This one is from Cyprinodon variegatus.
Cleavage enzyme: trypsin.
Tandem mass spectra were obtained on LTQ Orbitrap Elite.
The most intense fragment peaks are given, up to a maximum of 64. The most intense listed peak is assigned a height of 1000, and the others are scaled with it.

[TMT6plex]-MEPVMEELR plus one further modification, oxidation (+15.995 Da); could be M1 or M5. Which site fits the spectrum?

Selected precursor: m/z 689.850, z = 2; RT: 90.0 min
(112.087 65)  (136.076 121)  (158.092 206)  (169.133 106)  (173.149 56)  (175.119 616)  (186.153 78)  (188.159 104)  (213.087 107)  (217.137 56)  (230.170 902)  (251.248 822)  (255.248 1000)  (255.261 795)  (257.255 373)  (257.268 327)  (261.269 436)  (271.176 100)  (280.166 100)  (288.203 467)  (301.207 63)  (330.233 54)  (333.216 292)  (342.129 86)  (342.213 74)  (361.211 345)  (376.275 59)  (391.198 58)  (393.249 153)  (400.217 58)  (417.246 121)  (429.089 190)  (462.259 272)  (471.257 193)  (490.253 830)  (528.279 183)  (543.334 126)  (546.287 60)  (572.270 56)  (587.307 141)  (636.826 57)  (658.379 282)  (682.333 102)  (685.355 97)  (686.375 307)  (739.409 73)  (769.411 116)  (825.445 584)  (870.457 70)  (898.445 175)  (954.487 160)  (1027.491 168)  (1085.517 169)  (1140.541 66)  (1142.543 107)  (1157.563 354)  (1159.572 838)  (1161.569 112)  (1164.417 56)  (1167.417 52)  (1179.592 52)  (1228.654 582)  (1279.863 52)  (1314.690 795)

Site: M5. Peptide: [TMT6plex]-MEPVM[Oxidation]EELR. The signal assigned to b1 at 361.211, b2 at 490.253 and b4 at 686.375 is compatible with M5 and not with M1.

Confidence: 99%
Annotated peaks:
m/z 112.09: imm. R-NH3
m/z 158.09: y1-NH3
m/z 175.12: y1
m/z 230.17: whole tag
m/z 271.18: y2-NH3
m/z 288.20: y2
m/z 333.22: a1
m/z 361.21: b1
m/z 400.22: y3-NH3
m/z 417.25: y3
m/z 462.26: a2
m/z 490.25: b2
m/z 528.28: y4-H2O
m/z 546.29: y4
m/z 587.31: b3
m/z 658.38: a4
m/z 686.38: b4
m/z 769.41: b5-CH4SO
m/z 825.45: y7-CH4SO
m/z 954.49: y8-CH4SO
m/z 1027.49: b7-CH4SO